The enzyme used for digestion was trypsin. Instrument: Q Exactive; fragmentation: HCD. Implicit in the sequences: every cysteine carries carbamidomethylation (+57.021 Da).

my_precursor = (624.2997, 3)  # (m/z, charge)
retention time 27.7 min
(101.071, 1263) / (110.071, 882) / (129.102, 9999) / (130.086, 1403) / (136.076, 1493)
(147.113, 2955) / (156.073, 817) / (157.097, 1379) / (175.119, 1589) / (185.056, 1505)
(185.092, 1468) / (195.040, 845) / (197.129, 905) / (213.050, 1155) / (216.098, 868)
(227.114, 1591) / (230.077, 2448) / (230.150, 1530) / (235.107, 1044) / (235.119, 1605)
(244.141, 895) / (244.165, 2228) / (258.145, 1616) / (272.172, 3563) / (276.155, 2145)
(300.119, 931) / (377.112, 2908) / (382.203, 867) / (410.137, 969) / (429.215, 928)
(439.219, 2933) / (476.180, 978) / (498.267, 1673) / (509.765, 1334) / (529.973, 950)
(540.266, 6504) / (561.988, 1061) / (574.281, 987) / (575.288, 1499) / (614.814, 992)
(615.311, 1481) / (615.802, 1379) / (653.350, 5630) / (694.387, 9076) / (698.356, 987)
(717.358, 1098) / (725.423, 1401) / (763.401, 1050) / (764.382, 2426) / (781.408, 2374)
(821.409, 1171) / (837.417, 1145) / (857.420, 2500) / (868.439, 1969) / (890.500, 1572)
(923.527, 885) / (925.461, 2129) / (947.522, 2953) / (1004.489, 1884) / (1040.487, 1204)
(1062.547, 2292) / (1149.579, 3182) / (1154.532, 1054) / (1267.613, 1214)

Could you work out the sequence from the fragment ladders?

In neutral form, the 3+ precursor at m/z 624.2997 has a mass of 1869.877 Da.

Take water plus a proton (19.018) as the start and read the y series from the C-terminus:
y1 147.113: +128.095 = K
y2 276.155: +129.042 = E
y3 439.219: +163.064 = Y
y4 540.266: +101.047 = T
y5 653.350: +113.084 = L/I
y6 781.408: +128.058 = Q
y7 868.439: +87.031 = S
y8 925.461: +57.022 = G
y9 1040.487: +115.026 = D
y10 1154.532: +114.045 = N
y11 1267.613: +113.081 = L/I
The whole peptide (MH+) lies 603.27 above the last y ion, matching an unassigned stretch

Start at 1.007 (a proton) and follow the b series from the N-terminus:
b2 230.077: +229.070 = a gap (could be D + N, in either order)
b3 377.112: +147.035 = M(+15.99)
b4 476.180: +99.068 = V
b6 717.358: +241.178 = a gap (could be K + L/I, in either order)

Given the precursor mass, the b ion at 476.180 and the y ion at 1267.613 break bonds that are 128.10 apart: K

The steps fix (229.070 Da)M[Oxidation]VKLNDGSQLTYEK, where a mass stands for residues that they leave open. Mass does not tell L from I, so L stands for either.

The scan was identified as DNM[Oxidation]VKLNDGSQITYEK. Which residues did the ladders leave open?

DN weighs 229.070, for the gap of 229.070.
The whole peptide comes to 1869.878 Da, against 1869.877 measured.

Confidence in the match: 0.99
What each peak is: 101.071 imm(Q) | 129.102 y1-H2O | 130.086 y1-NH3 | 136.076 imm(Y) | 147.113 y1 | 213.050 b2-NH3 | 230.077 b2 | 258.145 y2-H2O | 276.155 y2 | 377.112 b3 | 382.203 y6-H2O²⁺ | 439.219 y3 | 476.180 b4 | 540.266 y4 | 653.350 y5 | 698.356 y12²⁺ | 717.358 b6 | 763.401 y6-H2O | 764.382 y6-NH3 | 781.408 y6 | 821.409 y14²⁺ | 868.439 y7 | 925.461 y8 | 1040.487 y9 | 1154.532 y10 | 1267.613 y11